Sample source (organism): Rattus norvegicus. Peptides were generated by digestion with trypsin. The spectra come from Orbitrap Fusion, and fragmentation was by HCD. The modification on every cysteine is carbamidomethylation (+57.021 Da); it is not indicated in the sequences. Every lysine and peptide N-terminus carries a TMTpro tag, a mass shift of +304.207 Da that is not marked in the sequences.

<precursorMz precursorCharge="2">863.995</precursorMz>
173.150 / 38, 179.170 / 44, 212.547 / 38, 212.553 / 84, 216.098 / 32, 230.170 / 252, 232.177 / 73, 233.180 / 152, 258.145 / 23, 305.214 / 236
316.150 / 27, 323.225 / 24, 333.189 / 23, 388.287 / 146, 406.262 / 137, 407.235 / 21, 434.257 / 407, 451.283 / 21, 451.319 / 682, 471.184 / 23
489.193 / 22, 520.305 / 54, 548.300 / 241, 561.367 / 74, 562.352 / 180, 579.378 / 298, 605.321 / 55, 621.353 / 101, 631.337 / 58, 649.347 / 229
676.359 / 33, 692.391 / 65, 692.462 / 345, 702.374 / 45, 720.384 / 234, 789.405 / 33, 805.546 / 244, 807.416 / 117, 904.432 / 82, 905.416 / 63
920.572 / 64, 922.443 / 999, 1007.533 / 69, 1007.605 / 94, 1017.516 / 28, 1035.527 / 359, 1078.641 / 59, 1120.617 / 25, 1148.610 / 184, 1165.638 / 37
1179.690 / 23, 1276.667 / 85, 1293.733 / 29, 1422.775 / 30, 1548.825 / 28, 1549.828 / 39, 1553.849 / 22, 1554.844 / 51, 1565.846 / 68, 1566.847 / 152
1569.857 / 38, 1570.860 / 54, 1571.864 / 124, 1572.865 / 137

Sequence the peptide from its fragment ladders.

The precursor's neutral mass is 1725.975 Da, given m/z 863.995 and charge 2+.

Starting from water plus a proton (19.018), the y series reads from the C-terminus:
y1 451.319: +432.301 = K(+304.21)
y2 579.378: +128.059 = Q
y3 692.462: +113.084 = L/I
y4 805.546: +113.084 = L/I
y5 920.572: +115.026 = D
y6 1007.605: +87.033 = S
y7 1078.641: +71.036 = A
y8 1179.690: +101.049 = T
y9 1293.733: +114.043 = N
From the end of the y ladder to the whole peptide (MH+): 433.25 = E with the terminal +304.21

b ladder (N-terminus first), start = proton (1.007):
b1 434.257: +433.250 = E with the terminal +304.21
b2 548.300: +114.043 = N
b3 649.347: +101.047 = T
b4 720.384: +71.037 = A
b5 807.416: +87.032 = S
b6 922.443: +115.027 = D
b7 1035.527: +113.084 = L/I
b8 1148.610: +113.083 = L/I
b9 1276.667: +128.057 = Q
Last b -> MH+ - H2O (whole peptide): 432.31 = K(+304.21)

The peptide ENTASDILQK is the match, with a theoretical mass of 1725.976 Da. Caveat: nothing in these steps tells L from I.

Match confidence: 0.99
Labelled peaks:
mz,ion
922.443,b6
451.319,y1
434.257,b1
1035.527,b7
692.462,y3
579.378,y2
805.546,y4
548.300,b2
305.214,tag ion
720.384,b4
649.347,b3
1148.610,b8
562.352,y2-NH3
406.262,a1
807.416,b5
621.353,a3
1007.605,y6
1276.667,b9
904.432,b6-H2O
561.367,y2-H2O
1007.533,a7
692.391,a4
920.572,y5
905.416,b6-NH3
1078.641,y7
631.337,b3-H2O
520.305,a2
702.374,b4-H2O
789.405,b5-H2O
216.098,internal-NT
1293.733,y9
1017.516,b7-H2O
316.150,internal-SDI
1120.617,a8
1179.690,y8